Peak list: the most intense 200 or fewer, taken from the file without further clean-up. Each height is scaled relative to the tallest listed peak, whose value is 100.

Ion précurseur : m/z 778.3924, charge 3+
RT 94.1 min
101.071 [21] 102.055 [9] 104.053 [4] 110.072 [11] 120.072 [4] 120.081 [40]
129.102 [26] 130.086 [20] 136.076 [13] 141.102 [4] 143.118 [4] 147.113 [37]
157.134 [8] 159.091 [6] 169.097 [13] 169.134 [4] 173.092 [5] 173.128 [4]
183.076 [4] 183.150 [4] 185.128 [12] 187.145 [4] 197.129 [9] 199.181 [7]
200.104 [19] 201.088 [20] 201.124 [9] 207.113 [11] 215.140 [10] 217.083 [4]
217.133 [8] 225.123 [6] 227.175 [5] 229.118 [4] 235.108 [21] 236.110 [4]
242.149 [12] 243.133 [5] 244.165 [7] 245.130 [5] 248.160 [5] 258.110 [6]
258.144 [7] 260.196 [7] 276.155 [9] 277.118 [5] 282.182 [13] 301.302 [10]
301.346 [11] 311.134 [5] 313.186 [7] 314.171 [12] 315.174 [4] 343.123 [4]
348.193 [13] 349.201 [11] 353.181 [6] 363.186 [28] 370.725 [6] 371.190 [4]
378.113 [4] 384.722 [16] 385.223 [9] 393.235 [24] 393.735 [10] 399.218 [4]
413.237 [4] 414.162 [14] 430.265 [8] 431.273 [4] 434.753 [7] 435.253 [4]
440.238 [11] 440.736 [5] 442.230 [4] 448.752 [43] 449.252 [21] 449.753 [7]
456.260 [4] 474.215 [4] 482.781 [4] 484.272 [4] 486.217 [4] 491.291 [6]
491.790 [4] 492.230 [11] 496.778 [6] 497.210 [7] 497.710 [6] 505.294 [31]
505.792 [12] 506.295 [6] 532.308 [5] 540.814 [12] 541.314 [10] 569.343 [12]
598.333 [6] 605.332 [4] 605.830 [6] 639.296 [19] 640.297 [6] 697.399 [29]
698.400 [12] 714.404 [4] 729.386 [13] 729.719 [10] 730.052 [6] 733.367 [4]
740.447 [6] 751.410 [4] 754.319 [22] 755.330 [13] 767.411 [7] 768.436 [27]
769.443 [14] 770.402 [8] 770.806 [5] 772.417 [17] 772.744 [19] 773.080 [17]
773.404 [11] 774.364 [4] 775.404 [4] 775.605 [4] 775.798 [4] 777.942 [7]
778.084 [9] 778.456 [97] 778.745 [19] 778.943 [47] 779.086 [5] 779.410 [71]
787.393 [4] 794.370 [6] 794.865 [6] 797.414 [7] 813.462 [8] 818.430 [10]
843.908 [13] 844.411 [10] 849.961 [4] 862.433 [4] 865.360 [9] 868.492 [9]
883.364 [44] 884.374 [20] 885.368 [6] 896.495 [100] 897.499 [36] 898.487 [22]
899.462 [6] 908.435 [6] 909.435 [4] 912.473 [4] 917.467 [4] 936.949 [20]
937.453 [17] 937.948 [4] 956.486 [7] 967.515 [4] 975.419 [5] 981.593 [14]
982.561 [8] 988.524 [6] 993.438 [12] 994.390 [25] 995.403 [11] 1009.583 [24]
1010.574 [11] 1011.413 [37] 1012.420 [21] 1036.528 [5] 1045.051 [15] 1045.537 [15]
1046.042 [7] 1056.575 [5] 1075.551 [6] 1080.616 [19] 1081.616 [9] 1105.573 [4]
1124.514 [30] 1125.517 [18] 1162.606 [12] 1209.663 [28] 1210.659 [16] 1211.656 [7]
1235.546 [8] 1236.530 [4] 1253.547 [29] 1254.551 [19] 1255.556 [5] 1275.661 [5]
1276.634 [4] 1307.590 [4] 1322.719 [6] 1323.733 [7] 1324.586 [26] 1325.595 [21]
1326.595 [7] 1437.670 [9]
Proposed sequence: VARELQAQIAELQEDFESEK
Reliability: near certain, 99%
PTMs: none
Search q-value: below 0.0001
Organism: Mus musculus
Observed mass: 2332.155 Da
Order taken from the database: V1-E4
Fragment assignments:
- 147.113: y1
- 276.155: y2
- 363.186: y3
- 492.230: y4
- 639.296: y5
- 754.319: y6
- 883.364: y7
- 1011.413: y8
- 1124.514: y9
- 1253.547: y10
- 1324.586: y11
- 1437.670: y12
- 456.260: b4
- 569.343: b5
- 697.399: b6
- 768.436: b7
- 384.722: b7^2
- 896.495: b8
- 448.752: b8^2
- 1009.583: b9
- 505.294: b9^2
- 1080.616: b10
- 540.814: b10^2
- 1209.663: b11
- 605.332: b11^2
- 1322.719: b12
- 129.102: y1-H2O
- 130.086: y1-NH3
- 258.144: y2-H2O
- 173.092: y3-H2O^2
- 474.215: y4-H2O
- 865.360: y7-H2O
- 994.390: y8-NH3
- 497.210: y8-H2O^2
- 1235.546: y10-H2O
- 1236.530: y10-NH3
- 774.364: y13-H2O^2
- 751.410: b7-NH3
- 440.238: b8-NH3^2
- 496.778: b9-NH3^2
- 532.308: b10-NH3^2
- 912.473: b16-H2O^2
- 143.118: a2
- 157.134: int. IA-CO
- 183.076: int. AE-H2O
- 185.128: int. IA
- 200.104: int. QA
- 201.088: int. AE
- 215.140: int. EL-CO
- 217.083: int. ES
- 225.123: int. EL-H2O
- 242.149: int. LQ
- 243.133: int. EL
- 258.110: int. QE
- 277.118: int. FE
- 313.186: int. LQA
- 314.171: int. IAE
- 353.181: int. ELQ-H2O
- 371.190: int. ELQ
- 442.230: int. ELQA
- 486.217: int. LQED
- 101.071: immonium Q
- 102.055: immonium E
- 120.081: immonium F
- 315.174: int. IAE+i
- 385.223: b7^2+i
- 440.736: b8-NH3^2+i
- 449.252: b8^2+i
- 449.753: b8^2+2i
- 497.710: y8-H2O^2+i
- 505.792: b9^2+i
- 506.295: b9^2+2i
- 541.314: b10^2+i
- 640.297: y5+i
- 698.400: b6+i
- 769.443: b7+i
- 884.374: y7+i
- 897.499: b8+i
- 1012.420: y8+i
- 1081.616: b10+i
- 1125.517: y9+i
- 1210.659: b11+i
- 1211.656: b11+2i
- 1254.551: y10+i
- 1255.556: y10+2i
- 1323.733: b12+i
- 1325.595: y11+i
- 1326.595: y11+2i

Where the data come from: The sample was sourced from Mus musculus. Conditions of this sample: strain: C57BL/10J; extract: SDS lysate, MED FASP LysC and trypsin digest. Enzyme: trypsin. Spectra were acquired by HCD fragmentation; the instrument was Q Exactive HF.